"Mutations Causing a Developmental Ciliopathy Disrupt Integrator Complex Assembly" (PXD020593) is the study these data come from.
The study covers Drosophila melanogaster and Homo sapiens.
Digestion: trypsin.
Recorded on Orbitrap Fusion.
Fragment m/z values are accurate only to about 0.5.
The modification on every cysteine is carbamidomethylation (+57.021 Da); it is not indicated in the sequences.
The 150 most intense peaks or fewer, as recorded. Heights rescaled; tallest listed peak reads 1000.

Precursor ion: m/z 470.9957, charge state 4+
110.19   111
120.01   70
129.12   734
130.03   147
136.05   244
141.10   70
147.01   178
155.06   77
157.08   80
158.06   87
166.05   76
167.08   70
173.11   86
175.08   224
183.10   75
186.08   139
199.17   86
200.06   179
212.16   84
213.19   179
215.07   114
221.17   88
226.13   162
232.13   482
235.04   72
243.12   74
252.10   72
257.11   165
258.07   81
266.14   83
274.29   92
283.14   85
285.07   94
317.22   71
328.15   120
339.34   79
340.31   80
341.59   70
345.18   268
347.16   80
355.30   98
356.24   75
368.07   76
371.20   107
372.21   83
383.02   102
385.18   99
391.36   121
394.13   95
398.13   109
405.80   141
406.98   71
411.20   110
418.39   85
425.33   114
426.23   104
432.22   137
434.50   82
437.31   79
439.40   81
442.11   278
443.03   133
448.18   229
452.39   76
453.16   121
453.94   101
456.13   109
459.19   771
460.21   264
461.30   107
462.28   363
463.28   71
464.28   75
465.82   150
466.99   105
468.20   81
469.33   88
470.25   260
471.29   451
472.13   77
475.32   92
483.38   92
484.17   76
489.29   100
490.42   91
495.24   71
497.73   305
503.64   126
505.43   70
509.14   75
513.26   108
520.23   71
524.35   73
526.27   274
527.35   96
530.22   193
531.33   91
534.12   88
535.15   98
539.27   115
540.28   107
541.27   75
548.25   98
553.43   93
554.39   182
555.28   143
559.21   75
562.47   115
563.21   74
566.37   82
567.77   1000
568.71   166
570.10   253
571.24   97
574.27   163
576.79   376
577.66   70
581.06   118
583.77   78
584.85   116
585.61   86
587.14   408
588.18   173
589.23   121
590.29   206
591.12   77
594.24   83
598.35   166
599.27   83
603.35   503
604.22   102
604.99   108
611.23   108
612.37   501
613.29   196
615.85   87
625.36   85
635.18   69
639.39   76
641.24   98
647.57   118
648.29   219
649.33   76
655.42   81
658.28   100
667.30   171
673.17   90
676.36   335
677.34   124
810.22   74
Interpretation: GAGVGGHHHLAGTAAGANIGR [near certain, 99%]
Formula: C78H125N31O24 | Calculated monoisotopic mass: 1879.9514 Da | Bonds covered: 15 of 20 | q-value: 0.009 | Organism: Drosophila melanogaster | Observed mass: 1879.954 Da | Stretches of unproven order: G1-A2, G5-H8, H9-L10
Assigned peaks: b2 at 129.12, y1-H2O at 157.08, a3 or y1-NH3 at 158.06, y1 at 175.08, b3 at 186.08, y2 at 232.13, b4 at 285.07, y3 at 345.18, y4 at 459.19, y4 M+1 at 460.21, b10++ at 462.28, b11++ at 497.73, b12++ at 526.27, y5 at 530.22, y5 M+1 at 531.33, b13-H2O++ at 567.77, b13++ at 576.79, y6 at 587.14, y6 M+1 at 588.18, b14-H2O++ at 603.35, y13++ at 604.99, b14++ at 612.37, y7 at 658.28, b16++ at 676.36